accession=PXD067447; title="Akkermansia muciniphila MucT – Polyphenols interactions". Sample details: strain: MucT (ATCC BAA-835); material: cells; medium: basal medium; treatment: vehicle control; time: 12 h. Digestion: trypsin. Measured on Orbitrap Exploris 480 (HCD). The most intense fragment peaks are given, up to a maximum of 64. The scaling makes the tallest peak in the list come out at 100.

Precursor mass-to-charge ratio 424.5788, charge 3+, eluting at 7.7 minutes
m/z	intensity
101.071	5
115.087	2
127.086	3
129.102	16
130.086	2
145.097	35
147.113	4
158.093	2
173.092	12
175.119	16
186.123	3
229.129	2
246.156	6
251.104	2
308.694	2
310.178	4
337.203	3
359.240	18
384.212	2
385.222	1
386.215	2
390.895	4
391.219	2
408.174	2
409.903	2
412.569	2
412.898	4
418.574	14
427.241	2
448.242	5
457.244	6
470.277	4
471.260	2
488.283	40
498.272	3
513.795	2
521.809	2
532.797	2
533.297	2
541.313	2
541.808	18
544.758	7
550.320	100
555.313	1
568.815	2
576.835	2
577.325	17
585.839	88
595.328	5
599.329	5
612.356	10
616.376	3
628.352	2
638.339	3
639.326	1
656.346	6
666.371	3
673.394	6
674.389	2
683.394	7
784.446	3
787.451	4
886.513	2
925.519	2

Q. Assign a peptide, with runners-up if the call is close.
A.
#1 TAGRVNGKELAR - 99%

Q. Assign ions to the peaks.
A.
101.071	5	?
115.087	2	?
127.086	3	?
129.102	16	?
130.086	2	?
145.097	35	a2
147.113	4	?
158.093	2	y1-NH3
173.092	12	b2
175.119	16	y1
186.123	3	internal GK
229.129	2	y2-NH3
246.156	6	y2
251.104	2	?
308.694	2	y5++
310.178	4	?
337.203	3	y6++
359.240	18	y3
384.212	2	b8-NH3++
385.222	1	y7-H2O++
386.215	2	b4
390.895	4	y11+++
391.219	2	?
408.174	2	?
409.903	2	?
412.569	2	?
412.898	4	?
418.574	14	precursor-H2O+++
427.241	2	internal GRVN
448.242	5	b9-H2O++
457.244	6	b9++
470.277	4	y4-H2O
471.260	2	y4-NH3
488.283	40	y4
498.272	3	?
513.795	2	b10++
521.809	2	y9++
532.797	2	?
533.297	2	?
541.313	2	y10-H2O++
541.808	18	y10-NH3++
544.758	7	?
550.320	100	y10++
555.313	1	?
568.815	2	?
576.835	2	y11-H2O++
577.325	17	y11-NH3++
585.839	88	y11++
595.328	5	?
599.329	5	b6
612.356	10	?
616.376	3	y5
628.352	2	a7
638.339	3	b7-H2O
639.326	1	b7-NH3
656.346	6	b7
666.371	3	?
673.394	6	y6
674.389	2	?
683.394	7	?
784.446	3	b8
787.451	4	y7
886.513	2	y8
925.519	2	?